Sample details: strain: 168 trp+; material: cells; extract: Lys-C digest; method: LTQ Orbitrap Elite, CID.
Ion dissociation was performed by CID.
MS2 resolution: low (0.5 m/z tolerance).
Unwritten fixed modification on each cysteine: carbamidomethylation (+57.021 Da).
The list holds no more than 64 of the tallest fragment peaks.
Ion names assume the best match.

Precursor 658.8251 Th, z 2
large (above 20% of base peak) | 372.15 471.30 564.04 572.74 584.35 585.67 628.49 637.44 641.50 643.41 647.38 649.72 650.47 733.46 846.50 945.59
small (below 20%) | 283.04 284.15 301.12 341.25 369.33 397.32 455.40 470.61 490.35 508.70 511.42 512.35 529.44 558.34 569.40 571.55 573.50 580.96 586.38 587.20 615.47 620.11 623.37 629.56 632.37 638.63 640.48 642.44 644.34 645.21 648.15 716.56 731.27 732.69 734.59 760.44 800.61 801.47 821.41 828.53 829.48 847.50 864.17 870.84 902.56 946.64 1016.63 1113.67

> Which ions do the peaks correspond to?
284.15 b2-NH3; 301.12 b2; 341.25 y3; 372.15 b3; 455.40 y4; 471.30 b4; 569.40 y5-NH3; 572.74 y10++; 584.35 b5; 586.38 y5; 587.20 y5 isotope; 649.72 parent-H2O++; 733.46 y6; 734.59 y6 isotope; 828.53 y7-H2O; 846.50 y7; 847.50 y7 isotope; 945.59 y8; 946.64 y8 isotope; 1016.63 y9; 1113.67 b9

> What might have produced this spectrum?
[Carbamyl]-EQAVLFMNHGK, high, 90%